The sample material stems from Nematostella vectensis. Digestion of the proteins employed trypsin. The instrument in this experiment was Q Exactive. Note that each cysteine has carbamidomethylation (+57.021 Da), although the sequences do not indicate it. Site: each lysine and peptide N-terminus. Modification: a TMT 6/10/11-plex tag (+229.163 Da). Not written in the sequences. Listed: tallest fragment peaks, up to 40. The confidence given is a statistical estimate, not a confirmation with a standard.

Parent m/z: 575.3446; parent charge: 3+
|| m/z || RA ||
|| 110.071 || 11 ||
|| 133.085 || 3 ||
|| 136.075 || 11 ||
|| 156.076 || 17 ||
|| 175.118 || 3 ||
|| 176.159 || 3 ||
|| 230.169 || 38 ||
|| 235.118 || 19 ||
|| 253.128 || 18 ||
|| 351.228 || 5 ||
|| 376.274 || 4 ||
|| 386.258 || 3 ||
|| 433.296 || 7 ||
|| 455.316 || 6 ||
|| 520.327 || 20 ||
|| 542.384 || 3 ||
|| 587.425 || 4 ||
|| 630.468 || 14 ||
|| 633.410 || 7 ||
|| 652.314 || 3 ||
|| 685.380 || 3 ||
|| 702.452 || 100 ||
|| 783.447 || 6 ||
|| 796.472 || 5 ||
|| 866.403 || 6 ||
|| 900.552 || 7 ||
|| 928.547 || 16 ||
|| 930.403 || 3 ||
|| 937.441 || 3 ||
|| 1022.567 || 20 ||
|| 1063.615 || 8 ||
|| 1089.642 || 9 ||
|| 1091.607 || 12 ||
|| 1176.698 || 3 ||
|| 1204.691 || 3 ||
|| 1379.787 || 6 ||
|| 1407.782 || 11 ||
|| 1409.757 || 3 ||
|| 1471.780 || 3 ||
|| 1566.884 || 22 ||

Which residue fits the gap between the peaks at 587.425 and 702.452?
The spacing comes out at 115.027. That corresponds to aspartate (D), residue mass 115.027.

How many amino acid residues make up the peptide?
Residues: 9.

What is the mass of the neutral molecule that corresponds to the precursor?
1723.012 Da, which is the difference m/z − 1.00728 multiplied by 3.

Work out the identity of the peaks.
136.075 = immonium Y | 230.169 = tag ion | 376.274 = y1 | 433.296 = y2 | 520.327 = y3 | 587.425 = b1 | 633.410 = y4 | 702.452 = b2 | 796.472 = y5 | 900.552 = a4 | 928.547 = b4 | 1022.567 = y7 | 1063.615 = a5 | 1091.607 = b5 | 1176.698 = a6 | 1204.691 = b6

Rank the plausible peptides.
KDPEYISGK (confident, 99%)

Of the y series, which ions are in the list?
y1, y2, y3, y4, y5 and y7.

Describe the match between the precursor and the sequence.
theoretical_mz=575.3448; error=-0.3 ppm.